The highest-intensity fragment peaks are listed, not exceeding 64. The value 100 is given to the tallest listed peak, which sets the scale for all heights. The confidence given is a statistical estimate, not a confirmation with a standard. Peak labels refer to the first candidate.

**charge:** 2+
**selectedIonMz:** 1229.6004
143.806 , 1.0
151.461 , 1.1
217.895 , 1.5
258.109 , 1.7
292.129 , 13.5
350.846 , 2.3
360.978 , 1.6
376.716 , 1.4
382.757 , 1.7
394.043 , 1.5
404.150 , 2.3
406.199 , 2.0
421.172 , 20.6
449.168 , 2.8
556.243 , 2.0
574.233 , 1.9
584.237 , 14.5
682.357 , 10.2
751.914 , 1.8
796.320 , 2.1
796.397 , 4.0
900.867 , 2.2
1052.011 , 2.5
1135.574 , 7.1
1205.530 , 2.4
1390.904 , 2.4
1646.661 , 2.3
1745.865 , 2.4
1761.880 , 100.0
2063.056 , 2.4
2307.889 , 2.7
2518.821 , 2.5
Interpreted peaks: 682.357 = y5; 796.397 = y6; 1135.574 = y9; 1761.880 = y16; 292.129 = b2; 421.172 = b3; 584.237 = b4; 404.150 = b3-NH3; 556.243 = a4; 258.109 = internal QE; 406.199 = internal EYI
Peptide: YQEYIPVQSGASPELNPFYQK
Match confidence: fairly confident
Modifications: none | Error: +0.4 ppm | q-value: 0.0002 | Source protein: ATP-dependent RNA helicase DHX29 (Dhx29, Q6PGC1) | Position in protein: 807-827 | Species: Mus musculus | Precursor neutral mass: 2457.186 Da

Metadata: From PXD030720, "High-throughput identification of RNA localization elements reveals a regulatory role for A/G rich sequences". Origin (species): Mus musculus. Recorded for this sample: material: RNA pull-down eluate from differentiated neuronal cell lysate; extract: desthiobiotinylated RNA affinity purification. The peptides result from digestion with trypsin. The mass spectrometer was Q Exactive HF. Fragments with a clear isotope pattern were recalculated as singly charged ions.